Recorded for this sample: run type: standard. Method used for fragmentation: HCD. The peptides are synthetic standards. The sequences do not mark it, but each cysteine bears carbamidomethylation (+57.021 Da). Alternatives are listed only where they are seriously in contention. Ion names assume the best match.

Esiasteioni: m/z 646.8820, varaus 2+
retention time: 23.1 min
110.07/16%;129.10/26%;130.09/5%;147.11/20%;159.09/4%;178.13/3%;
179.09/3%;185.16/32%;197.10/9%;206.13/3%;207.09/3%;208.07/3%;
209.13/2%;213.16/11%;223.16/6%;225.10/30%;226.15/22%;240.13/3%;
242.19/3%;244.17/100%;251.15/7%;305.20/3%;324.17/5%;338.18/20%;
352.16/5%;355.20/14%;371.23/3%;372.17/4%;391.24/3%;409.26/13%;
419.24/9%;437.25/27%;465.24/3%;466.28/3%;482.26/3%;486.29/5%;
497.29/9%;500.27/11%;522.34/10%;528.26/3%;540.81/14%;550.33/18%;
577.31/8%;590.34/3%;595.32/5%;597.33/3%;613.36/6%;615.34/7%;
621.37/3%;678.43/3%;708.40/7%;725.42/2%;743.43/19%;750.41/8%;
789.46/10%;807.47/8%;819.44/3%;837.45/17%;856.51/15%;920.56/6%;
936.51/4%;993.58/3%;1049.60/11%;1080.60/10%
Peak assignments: {"147.11": "y(1)", "244.17": "y(2)", "486.29": "y(4)", "615.34": "y(5)", "743.43": "y(6)", "856.51": "y(7)", "993.58": "y(8)", "497.29": "y(8)^2+", "1080.60": "y(9)", "540.81": "y(9)^2+", "590.34": "y(10)^2+", "213.16": "b(2)", "437.25": "b(4)", "550.33": "b(5)", "678.43": "b(6)", "807.47": "b(7)", "920.56": "b(8)", "1049.60": "b(9)", "129.10": "y(1)-H2O", "130.09": "y(1)-NH3", "226.15": "y(2)-H2O", "355.20": "y(3)-H2O", "597.33": "y(5)-H2O", "725.42": "y(6)-H2O", "419.24": "b(4)-H2O", "789.46": "b(7)-H2O", "185.16": "a(2)", "409.26": "a(4)", "522.34": "a(5)", "197.10": "internal SH-CO", "207.09": "internal SH-H2O", "223.16": "internal HI-CO", "225.10": "internal SH", "242.19": "internal IK", "251.15": "internal HI", "324.17": "internal VSH", "338.18": "internal SHI", "371.23": "internal IKE", "372.17": "internal ELE", "466.28": "internal SHIK", "500.27": "internal KELE", "110.07": "Imm-H"}
Candidate: LVSHIKELEPK (99%)
Formula: C59H101N15O17
Mass error: -0.4 ppm
Explained intensity: 84%